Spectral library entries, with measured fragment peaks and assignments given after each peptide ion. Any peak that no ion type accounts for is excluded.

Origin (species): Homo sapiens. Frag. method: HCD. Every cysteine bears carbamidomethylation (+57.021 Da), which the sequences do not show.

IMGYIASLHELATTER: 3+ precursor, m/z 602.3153
110.072; 11% imm. H
136.076; 24% imm. Y
175.120; 19% y1
185.129; 6% IA internal
193.098; 13% GY-CO internal
217.137; 100% a2
221.092; 14% GY internal
245.132; 23% b2
249.098; 2% HE-H2O internal
251.151; 4% LH internal
254.150; 6% IAS-H2O internal
267.109; 5% HE internal
272.162; 4% IAS internal
289.155; 7% y5++
302.154; 15% b3
334.177; 23% GYI internal
352.132; 18% MGY internal
380.194; 5% LHE internal
405.213; 12% y3
409.220; 5% ASLH internal
478.744; 27% y8++
506.257; 16% y4
535.286; 5% y9++
535.789; 6% y9++ isotope
577.293; 27% y5
578.802; 10% y10++
605.321; 2% y11-H2O++
614.320; 20% y11++
670.864; 25% y12++
690.380; 56% y6
742.392; 6% b14-H2O++
752.392; 4% y13++
771.898; 7% y14-H2O++
780.905; 39% y14++
801.414; 6% y7-H2O
819.421; 42% y7
846.423; 10% y15++
956.481; 67% y8
1069.560; 19% y9
1138.580; 4% y10-H2O
1156.598; 33% y10
1209.628; 2% y11-H2O
1227.634; 27% y11
Probability correct: 99%

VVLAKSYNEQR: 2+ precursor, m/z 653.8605
171.149; 38% a2
175.119; 7% y1
199.144; 60% b2
200.140; 7% AK internal
213.159; 5% VL internal
303.178; 24% y2
312.229; 36% b3
355.269; 5% a4
383.266; 5% b4
462.731; 29% y7++
498.247; 38% y8++
546.268; 7% y4
554.793; 97% y9++
598.396; 7% b6
604.326; 20% y10++
644.856; 6% p-H2O++
709.325; 17% y5
796.358; 100% y6
924.452; 56% y7
995.490; 66% y8
1108.576; 41% y9
Probability correct: 99%

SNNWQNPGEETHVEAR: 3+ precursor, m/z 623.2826
155.081; 14% PG internal
159.091; 30% imm. W
175.119; 28% y1
185.056; 18% b2-NH3
202.082; 71% b2
239.115; 7% TH internal
243.109; 10% QN internal
246.156; 49% y2
273.134; 23% NW-CO internal
284.124; 10% PGE internal
298.117; 16% b3-H2O
299.098; 13% b3-NH3
301.130; 8% NW internal
306.167; 17% y5++
315.144; 9% WQ internal
316.123; 23% b3
356.690; 11% y6++
375.198; 27% y3
413.165; 15% PGEE internal
474.267; 35% y4
485.177; 7% b4-NH3
485.735; 8% y8++
514.246; 21% y9++
553.766; 18% y10-H2O++
562.770; 100% y10++
611.333; 32% y5
619.794; 20% y11++
674.816; 9% y12-H2O++
675.309; 21% y12-NH3++
712.376; 30% y6
841.414; 32% y7
970.456; 13% y8
1027.478; 29% y9
1124.535; 65% y10
1238.574; 20% y11
Probability correct: 99%